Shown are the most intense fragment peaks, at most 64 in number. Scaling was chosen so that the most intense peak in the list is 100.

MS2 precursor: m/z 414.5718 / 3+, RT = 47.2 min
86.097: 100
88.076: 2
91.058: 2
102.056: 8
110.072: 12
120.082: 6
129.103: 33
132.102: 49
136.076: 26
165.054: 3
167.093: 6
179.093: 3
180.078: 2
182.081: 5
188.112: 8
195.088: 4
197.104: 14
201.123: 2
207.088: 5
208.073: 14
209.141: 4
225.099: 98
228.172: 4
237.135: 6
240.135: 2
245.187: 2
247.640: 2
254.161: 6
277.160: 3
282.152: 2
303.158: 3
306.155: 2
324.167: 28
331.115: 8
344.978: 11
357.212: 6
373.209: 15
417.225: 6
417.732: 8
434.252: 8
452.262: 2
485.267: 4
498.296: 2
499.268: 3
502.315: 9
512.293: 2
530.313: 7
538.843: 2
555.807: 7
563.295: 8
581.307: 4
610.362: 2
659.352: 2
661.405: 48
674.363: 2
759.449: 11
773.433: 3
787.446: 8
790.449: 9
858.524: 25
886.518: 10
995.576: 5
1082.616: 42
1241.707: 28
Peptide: SHVKEPRYLL
Match confidence: 0.99
Modifications: none; Molecular formula: C57H92N16O15; Error: +0.6 ppm; Share of listed intensity explained: 66%; Backbone bonds with an ion: 7 of 9; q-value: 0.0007; Source protein: NFX1-type zinc finger-containing protein 1 (ZNFX1, Q9P2E3); Location: 541-550; Taxon: Homo sapiens
Peak identities: 86.097 L/I immonium; 102.056 E immonium; 110.072 H immonium; 132.102 y1; 136.076 Y immonium; 197.104 a2; 207.088 b2-H2O; 209.141 int. HV-CO; 225.099 b2; 228.172 int. VK; 237.135 int. HV; 245.187 y2; 254.161 int. PR; 282.152 b5-H2O²⁺; 306.155 b3-H2O; 324.167 b3; 357.212 int. VKE; 417.225 int. PRY; 417.732 b7²⁺; 434.252 b4-H2O; 452.262 b4; 499.268 b8²⁺; 530.313 int. PRYL; 555.807 b9²⁺; 563.295 b5-H2O; 581.307 b5; 661.405 y5; 790.449 y6; 1241.707 prec

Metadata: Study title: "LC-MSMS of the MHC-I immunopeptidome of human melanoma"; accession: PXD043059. The specimen is from Homo sapiens. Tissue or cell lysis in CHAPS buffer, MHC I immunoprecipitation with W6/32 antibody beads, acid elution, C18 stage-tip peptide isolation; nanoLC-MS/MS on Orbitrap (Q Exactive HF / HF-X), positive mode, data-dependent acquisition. Experimental condition: extract: MHC class I immunoprecipitated peptides. The peptides under study were measured in the absence of a protease digestion step.